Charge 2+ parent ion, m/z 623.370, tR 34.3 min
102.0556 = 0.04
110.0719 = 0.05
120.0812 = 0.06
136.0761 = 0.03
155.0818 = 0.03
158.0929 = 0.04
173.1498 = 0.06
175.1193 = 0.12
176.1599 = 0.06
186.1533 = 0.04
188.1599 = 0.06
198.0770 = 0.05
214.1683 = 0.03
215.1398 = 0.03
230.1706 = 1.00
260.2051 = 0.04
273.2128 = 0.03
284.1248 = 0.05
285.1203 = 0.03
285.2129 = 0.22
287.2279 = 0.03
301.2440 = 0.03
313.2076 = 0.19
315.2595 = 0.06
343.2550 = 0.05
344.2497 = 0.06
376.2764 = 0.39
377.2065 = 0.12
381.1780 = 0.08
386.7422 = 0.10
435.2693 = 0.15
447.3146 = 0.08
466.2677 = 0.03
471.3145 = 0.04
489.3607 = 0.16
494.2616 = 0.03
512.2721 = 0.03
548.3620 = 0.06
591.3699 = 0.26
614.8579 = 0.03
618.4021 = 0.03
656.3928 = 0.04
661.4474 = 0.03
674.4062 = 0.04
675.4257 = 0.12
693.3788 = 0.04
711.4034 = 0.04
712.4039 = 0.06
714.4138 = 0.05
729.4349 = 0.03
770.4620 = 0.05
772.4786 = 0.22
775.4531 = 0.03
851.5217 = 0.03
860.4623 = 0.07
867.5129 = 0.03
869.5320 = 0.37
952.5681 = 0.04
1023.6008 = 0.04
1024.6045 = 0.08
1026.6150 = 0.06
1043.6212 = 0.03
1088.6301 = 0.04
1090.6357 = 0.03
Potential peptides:
- [+229.1629]-M[+15.9949]PPGEIK[+229.1629], probability 99%
Elemental formula: C50[13C]8H98N10[15N]2O15S
Matched intensity: 57%
Bonds covered: 6 of 6
Protein match: NADH dehydrogenase [ubiquinone] iron-sulfur protein 2, mitochondrial (Ndufs2, Q91WD5)
Residues: 351-357
Measured neutral mass: 1244.725 Da
Order not shown by the fragments: none
Marked peaks: 102.06: E immonium; 230.17: cleaved tag; 284.12: int PGE; 376.28: y1; 377.21: b1; 381.18: int PPGE; 386.74: y5 2+; 435.27: y6 2+; 489.36: y2; 494.26: int PPGEI; 591.37: prec-CH4SO 2+; 614.86: prec-NH3 2+; 618.40: y3; 675.43: y4; 693.38: b5-CH4SO; 772.48: y5; 851.52: y6-H2O; 869.53: y6

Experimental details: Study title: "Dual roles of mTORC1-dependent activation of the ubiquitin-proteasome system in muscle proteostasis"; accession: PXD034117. Source species: Mus musculus. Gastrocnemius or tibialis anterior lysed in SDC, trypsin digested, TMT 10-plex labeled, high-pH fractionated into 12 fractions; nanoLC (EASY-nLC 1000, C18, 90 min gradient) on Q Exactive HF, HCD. Recorded for this sample: material: skeletal muscle. Digestion enzyme: trypsin. MS instrument: Q Exactive HF.